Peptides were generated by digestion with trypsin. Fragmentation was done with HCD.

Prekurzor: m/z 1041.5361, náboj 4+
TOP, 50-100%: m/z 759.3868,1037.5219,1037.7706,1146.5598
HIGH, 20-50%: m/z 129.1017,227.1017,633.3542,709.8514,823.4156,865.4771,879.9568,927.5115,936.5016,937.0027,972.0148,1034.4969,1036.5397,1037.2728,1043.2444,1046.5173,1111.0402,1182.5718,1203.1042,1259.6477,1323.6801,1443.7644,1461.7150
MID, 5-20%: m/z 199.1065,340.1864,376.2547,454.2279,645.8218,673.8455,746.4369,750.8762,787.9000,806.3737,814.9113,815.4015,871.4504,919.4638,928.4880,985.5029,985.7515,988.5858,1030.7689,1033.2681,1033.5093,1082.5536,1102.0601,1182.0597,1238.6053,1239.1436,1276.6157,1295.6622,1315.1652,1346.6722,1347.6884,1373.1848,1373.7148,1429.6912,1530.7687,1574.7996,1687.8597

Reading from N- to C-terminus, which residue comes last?
Lysine, i.e. K.

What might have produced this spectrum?
PEINTNHLDKQQVQLLAEMC[Carbamidomethyl]ILIDENDNKIGAETKK
Match confidence: secure, 99%
Other candidates: none

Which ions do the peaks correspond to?
y3 376.2547 | y6 633.3542 | y7 746.4369 | y9 988.5858 | y12 1346.6722 | y12++ 673.8455 | y13 1461.7150 | y14 1574.7996 | y14++ 787.9000 | y15 1687.8597 | y18++ 1046.5173 | y19++ 1111.0402 | y20++ 1146.5598 | y21++ 1203.1042 | y22++ 1259.6477 | y23++ 1323.6801 | b2 227.1017 | b3 340.1864 | b4 454.2279 | b7 806.3737 | b8 919.4638 | b9 1034.4969 | b11++ 645.8218 | b12++ 709.8514 | b13++ 759.3868 | b14++ 823.4156 | b15++ 879.9568 | b16++ 936.5016 | b17++ 972.0148 | b18++ 1036.5397 | b19++ 1102.0601 | b20++ 1182.0597 | b21++ 1238.6053 | b26++ 1530.7687 | y1-H2O 129.1017 | y18-H2O++ 1037.5219 | y23-NH3++ 1315.1652 | b13-NH3++ 750.8762 | b14-NH3++ 814.9113 | b15-NH3++ 871.4504 | a2 199.1065 | precursor-NH3++++ 1037.2728 | b16++ iso1 937.0027 | b20++ iso1 1182.5718

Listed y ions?
y3, y6, y7, y9, y12, y13, y14, y15, y18, y19, y20, y21, y22 and y23.

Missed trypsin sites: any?
The count is 3, after K10, K29 and K35.

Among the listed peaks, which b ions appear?
b2, b3, b4, b7, b8, b9, b11, b12, b13, b14, b15, b16, b17, b18, b19, b20, b21 and b26.